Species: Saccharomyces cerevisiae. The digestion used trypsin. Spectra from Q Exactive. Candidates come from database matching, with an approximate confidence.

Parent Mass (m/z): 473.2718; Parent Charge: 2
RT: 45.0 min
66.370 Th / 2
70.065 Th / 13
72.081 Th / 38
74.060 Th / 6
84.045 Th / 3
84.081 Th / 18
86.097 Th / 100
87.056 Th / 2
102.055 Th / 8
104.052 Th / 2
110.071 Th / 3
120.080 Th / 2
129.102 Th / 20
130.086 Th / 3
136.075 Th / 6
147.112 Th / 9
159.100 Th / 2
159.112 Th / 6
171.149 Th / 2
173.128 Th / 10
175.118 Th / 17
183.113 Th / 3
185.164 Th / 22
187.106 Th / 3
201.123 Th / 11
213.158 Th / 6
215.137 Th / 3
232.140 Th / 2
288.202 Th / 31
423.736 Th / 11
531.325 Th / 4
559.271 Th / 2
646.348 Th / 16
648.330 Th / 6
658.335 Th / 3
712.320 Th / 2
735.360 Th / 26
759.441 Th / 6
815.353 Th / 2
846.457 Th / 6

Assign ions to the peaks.
ion	m/z
y(1)	175.12
y(2)	288.20
y(4)	531.33
y(5)	646.35
y(6)	759.44
y(7)	846.46
y(7) 2+	423.74
b(2)	187.11
b(6)	658.34
a(2)	159.11
internal-SI-CO	173.13
internal-SI-H2O	183.11
internal-SI	201.12
V immonium	72.08
K-NH3 immonium	84.08
L/I immonium	86.10

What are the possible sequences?
VSIDKDIR
Reliability: confident, 99%

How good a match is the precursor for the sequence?
Compared with the calculated m/z (473.2718), the error amounts to -0.1 ppm.

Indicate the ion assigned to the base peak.
m/z 86.097 is L/I immonium: the immonium ion of leucine or isoleucine.